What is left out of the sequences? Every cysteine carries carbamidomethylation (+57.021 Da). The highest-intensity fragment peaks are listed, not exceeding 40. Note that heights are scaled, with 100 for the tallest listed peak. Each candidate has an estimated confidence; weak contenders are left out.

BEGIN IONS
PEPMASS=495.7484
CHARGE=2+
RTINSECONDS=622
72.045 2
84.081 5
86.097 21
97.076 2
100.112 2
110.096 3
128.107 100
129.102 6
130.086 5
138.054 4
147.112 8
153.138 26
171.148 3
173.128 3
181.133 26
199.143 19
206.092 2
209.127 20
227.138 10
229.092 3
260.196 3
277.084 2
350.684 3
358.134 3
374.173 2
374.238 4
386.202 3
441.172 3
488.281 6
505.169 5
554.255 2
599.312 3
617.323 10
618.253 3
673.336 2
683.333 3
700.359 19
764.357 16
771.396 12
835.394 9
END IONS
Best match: (ac)-LAM(ox)ENNIK (strong, 85%); something unlisted (very weak, 15%)
PTMs: acetylation on the N-terminus and oxidation on M3
Calculated monoisotopic mass: 989.4852 Da
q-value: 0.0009
Taxon: Mus musculus
Fragment assignments:
* 147.112 = y1
* 260.196 = y2
* 374.238 = y3
* 488.281 = y4
* 617.323 = y5
* 764.357 = y6
* 835.394 = y7
* 227.138 = b2
* 374.173 = b3
* 129.102 = y1-H2O
* 130.086 = y1-NH3
* 599.312 = y5-H2O
* 700.359 = y6-CH4SO
* 771.396 = y7-CH4SO
* 209.127 = b2-H2O
* 128.107 = a1
* 199.143 = a2
* 229.092 = int NN
* 277.084 = int M(ox)E
* 358.134 = int ENN
* 505.169 = int M(ox)ENN
* 84.081 = imm. K-NH3
* 86.097 = imm. L/I

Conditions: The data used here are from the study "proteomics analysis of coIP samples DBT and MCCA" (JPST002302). The sample derives from Mus musculus. The sample: genotype: wild type; treatment: anti-DBT antibody pull-down. Protein digestion was performed with trypsin. Tandem mass spectra were obtained on Q Exactive by means of HCD fragmentation.